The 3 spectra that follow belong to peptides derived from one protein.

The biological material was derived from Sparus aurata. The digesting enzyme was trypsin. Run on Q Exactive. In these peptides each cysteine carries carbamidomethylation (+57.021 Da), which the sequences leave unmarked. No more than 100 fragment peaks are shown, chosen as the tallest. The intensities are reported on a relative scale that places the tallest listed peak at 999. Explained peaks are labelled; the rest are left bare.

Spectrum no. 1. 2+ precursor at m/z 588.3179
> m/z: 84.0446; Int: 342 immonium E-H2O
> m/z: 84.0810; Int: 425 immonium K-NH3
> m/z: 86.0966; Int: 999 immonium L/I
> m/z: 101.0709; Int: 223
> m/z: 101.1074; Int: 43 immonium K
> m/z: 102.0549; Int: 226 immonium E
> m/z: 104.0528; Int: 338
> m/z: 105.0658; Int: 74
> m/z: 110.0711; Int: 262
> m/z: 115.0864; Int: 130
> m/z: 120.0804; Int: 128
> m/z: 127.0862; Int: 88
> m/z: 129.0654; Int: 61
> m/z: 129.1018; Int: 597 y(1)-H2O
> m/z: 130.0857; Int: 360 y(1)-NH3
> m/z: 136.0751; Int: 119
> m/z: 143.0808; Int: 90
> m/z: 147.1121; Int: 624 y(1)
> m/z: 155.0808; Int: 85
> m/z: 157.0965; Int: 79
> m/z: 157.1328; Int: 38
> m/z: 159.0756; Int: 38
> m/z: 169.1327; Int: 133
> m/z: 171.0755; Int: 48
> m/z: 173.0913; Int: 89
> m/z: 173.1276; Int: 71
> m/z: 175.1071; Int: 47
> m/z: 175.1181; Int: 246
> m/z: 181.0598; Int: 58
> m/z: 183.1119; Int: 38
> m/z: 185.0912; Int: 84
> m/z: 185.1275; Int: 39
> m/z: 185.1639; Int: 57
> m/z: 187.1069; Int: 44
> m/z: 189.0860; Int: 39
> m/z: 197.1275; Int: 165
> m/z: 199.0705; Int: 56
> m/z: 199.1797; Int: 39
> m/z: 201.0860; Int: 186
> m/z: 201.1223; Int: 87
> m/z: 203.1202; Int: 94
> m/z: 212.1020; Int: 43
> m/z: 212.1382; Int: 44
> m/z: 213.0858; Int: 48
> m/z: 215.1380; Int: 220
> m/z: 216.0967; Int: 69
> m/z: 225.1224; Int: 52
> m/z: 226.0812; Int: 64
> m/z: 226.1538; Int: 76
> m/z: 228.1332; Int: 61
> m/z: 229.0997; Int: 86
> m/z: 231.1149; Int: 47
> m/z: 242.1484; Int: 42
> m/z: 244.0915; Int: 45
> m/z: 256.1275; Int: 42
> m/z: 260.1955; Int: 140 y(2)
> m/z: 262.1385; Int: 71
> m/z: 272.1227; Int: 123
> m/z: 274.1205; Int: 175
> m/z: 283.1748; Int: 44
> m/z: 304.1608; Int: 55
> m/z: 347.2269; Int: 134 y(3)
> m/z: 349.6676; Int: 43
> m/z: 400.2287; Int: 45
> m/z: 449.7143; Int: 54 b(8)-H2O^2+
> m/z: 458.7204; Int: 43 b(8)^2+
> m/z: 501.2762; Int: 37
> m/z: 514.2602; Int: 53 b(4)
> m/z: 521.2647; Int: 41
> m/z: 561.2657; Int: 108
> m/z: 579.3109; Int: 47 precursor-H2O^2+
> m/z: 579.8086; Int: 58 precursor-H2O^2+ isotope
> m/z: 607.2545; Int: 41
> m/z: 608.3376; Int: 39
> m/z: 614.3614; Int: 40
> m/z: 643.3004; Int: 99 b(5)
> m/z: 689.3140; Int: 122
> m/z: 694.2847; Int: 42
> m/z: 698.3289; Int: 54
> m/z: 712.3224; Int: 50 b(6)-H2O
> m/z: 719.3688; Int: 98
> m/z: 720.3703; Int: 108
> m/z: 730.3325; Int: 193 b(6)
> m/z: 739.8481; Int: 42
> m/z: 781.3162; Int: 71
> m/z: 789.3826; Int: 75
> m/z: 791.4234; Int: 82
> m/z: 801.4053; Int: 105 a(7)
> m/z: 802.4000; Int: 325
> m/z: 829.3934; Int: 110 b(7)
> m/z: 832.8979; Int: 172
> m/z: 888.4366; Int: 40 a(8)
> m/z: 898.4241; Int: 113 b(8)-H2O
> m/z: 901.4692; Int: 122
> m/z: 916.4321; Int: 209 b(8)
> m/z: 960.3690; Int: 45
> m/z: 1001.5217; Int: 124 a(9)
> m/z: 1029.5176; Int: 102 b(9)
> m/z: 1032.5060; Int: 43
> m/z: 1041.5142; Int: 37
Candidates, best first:
- RDIEESVSLK	secure, 99%
Apparently also in the isolation window: AAMVLQQEER (2+, m/z 587.80): 143.0808 (b(2)); 175.1181 (y(1)); 274.1205 (b(3)); 304.1608 (y(2)); 689.3140 (y(5)); 802.4000 (y(6)); 901.4692 (y(7)); 1032.5060 (y(8))

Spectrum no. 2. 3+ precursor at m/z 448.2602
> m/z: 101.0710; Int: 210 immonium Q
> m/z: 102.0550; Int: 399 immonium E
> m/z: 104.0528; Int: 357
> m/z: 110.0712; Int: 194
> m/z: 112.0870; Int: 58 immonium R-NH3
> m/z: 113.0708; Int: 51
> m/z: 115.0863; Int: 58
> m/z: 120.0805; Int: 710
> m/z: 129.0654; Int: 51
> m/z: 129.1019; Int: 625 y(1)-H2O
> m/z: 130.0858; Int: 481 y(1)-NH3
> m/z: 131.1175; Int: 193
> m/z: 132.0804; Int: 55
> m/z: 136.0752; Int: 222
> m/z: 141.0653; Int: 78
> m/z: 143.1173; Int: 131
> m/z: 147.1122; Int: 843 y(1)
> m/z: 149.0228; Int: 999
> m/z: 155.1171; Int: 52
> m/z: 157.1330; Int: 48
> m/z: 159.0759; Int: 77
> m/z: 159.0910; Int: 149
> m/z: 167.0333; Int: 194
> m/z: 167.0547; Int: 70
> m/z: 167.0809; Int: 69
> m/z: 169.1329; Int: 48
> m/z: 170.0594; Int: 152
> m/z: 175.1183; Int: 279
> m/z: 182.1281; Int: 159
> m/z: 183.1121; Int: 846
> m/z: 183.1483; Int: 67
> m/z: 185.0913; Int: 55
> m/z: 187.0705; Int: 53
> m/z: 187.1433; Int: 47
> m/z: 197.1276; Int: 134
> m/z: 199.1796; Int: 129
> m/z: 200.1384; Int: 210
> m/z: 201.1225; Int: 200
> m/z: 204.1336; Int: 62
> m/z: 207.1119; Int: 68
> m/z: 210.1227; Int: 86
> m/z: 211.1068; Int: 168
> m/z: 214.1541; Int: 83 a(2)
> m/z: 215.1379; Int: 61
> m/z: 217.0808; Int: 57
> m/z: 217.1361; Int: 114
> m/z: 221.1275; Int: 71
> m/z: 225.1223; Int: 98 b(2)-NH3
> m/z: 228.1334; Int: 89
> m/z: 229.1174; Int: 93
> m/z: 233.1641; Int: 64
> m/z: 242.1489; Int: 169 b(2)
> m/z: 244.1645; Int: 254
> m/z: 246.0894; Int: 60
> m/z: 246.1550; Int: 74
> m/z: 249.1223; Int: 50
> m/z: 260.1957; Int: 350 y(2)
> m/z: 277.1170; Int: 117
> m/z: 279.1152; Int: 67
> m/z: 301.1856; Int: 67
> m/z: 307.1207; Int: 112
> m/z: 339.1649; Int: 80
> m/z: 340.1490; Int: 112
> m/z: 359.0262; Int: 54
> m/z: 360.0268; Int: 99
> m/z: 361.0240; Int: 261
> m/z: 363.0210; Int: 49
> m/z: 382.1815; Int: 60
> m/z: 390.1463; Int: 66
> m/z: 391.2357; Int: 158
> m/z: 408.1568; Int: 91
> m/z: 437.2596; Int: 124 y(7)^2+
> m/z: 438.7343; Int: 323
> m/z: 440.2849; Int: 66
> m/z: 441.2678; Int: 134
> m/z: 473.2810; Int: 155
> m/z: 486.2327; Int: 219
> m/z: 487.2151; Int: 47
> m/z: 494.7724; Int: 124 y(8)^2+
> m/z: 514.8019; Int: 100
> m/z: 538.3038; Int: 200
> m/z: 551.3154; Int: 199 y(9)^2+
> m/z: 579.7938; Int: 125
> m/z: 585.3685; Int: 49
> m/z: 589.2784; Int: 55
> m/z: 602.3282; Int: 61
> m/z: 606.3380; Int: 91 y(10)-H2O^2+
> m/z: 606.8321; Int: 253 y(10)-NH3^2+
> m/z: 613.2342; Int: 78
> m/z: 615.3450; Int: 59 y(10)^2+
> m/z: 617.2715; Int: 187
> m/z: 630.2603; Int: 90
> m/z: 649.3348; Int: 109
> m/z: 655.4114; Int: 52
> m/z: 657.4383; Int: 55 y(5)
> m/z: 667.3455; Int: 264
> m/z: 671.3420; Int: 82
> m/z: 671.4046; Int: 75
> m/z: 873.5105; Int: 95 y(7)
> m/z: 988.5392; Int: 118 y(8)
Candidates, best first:
- IQLDSELRQIK	secure, 98%

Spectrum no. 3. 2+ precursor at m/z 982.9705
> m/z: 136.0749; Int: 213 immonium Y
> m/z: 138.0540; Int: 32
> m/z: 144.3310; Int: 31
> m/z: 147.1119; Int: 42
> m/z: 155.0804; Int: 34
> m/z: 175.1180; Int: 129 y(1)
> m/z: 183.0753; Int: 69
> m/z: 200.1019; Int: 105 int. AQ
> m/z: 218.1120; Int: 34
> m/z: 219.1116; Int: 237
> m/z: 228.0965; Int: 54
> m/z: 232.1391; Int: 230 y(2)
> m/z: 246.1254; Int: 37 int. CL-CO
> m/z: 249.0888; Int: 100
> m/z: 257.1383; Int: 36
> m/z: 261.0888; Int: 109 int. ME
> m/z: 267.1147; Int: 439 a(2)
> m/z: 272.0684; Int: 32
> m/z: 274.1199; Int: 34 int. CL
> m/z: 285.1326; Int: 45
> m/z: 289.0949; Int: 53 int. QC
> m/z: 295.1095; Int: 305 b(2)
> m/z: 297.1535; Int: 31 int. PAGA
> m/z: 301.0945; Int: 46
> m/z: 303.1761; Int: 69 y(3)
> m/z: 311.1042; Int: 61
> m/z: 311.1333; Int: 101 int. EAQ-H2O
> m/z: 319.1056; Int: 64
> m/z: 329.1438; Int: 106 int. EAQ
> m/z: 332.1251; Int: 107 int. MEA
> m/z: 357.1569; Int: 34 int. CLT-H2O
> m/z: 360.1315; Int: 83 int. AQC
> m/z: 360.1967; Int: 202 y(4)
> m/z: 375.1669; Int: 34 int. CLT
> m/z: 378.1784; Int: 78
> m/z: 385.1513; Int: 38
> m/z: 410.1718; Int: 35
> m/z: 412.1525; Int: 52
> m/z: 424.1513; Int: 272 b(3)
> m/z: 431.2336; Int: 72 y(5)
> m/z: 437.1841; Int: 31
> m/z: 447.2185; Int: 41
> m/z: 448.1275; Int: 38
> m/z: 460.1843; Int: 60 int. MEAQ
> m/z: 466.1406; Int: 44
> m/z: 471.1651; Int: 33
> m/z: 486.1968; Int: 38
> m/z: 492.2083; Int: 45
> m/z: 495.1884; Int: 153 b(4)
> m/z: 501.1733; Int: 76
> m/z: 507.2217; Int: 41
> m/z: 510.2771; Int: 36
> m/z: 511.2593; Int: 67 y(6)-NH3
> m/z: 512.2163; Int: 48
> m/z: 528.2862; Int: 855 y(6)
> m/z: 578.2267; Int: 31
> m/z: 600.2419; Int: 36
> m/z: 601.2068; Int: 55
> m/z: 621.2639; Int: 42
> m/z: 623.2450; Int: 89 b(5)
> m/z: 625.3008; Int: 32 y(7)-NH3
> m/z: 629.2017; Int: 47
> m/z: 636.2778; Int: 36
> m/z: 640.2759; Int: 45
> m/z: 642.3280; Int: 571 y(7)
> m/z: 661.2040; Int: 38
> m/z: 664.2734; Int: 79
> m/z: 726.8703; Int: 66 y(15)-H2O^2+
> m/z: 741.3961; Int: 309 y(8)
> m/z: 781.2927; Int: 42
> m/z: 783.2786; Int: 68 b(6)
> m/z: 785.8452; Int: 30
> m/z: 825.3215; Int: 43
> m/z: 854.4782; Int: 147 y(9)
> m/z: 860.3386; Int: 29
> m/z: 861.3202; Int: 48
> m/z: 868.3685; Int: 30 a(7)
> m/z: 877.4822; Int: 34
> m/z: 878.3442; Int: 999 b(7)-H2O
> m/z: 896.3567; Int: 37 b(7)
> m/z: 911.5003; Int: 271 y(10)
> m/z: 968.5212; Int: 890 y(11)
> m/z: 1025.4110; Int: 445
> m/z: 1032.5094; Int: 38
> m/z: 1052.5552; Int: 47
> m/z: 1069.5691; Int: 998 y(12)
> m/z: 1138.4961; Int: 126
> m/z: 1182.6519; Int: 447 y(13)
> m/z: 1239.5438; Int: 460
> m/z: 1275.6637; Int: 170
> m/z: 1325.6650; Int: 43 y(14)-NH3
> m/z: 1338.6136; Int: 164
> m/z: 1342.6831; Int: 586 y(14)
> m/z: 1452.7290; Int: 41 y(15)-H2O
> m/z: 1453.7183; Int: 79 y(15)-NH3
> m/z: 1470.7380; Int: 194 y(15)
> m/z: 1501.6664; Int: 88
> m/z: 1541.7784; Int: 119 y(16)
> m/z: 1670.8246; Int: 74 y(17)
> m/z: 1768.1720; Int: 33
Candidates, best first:
- YMEAQCLTGGLVNPAGAGR	secure, 99%
Apparently also in the isolation window: GCTM[Oxidation]YVTLFPCNECAK (2+, m/z 983.91): 147.1119 (y(1)); 319.1056 (b(3)); 378.1784 (y(3)); 466.1406 (b(4)); 507.2217 (y(4)); 621.2639 (y(5)); 629.2017 (b(5)); 781.2927 (y(6)); 1025.4110 (y(8)); 1138.4961 (y(9)); 1239.5438 (y(10)); 1338.6136 (y(11)); 1501.6664 (y(12))

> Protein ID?
Envoplakin-like (LOC115575925, A0A671TZM8).